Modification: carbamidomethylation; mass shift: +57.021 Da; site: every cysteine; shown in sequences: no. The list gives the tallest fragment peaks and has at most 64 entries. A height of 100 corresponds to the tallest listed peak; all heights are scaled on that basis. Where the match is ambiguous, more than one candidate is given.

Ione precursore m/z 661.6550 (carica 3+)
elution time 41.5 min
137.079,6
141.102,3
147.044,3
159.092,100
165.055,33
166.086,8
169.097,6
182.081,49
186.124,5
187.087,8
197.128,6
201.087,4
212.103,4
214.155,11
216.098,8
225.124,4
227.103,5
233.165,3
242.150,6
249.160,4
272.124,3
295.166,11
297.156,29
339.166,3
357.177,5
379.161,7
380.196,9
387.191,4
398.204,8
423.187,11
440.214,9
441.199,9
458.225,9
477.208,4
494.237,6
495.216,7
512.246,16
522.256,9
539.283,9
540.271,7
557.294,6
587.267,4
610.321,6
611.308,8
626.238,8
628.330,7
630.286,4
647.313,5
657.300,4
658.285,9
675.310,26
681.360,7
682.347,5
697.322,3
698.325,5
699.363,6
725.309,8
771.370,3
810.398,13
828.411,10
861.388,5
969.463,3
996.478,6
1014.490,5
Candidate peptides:
* QIDTVAAEWPAQTNYLY - good
Chemical formula: C91H131N21O29
Error: +0.5 ppm
Protein match: Multifunctional protein CAD (CAD, P27708)
Matched peaks: internal PA-CO 141.102, immonium W 159.092, internal PA 169.097, y1 182.081, internal AE 201.087, a2 214.155, internal TN 216.098, b2-NH3 225.124, b2 242.150, internal AAE 272.124, y2 295.166, internal PAQ 297.156, b3-H2O 339.166, b3 357.177, internal TNY 379.161, internal PAQT 398.204, b4-H2O 440.214, b4-NH3 441.199, b4 458.225, internal PAQTN 512.246, b5-H2O 539.283, b5-NH3 540.271, b5 557.294, b6-H2O 610.321, b6-NH3 611.308, b6 628.330, internal PAQTNY 675.310, b7-H2O 681.360, b7-NH3 682.347, b7 699.363, b8-H2O 810.398, b8 828.411, y8 969.463, b9-H2O 996.478, b9 1014.490

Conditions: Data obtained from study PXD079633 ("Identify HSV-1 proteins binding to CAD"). The material is from Homo sapiens. Recorded for this sample: strain: HEK293T; material: cell lysate; genotype: overexpression of Flag-tagged CAD; treatment: HSV-1 infection. Digestion was done with trypsin. Fragmentation was carried out by HCD, with Q Exactive as the instrument.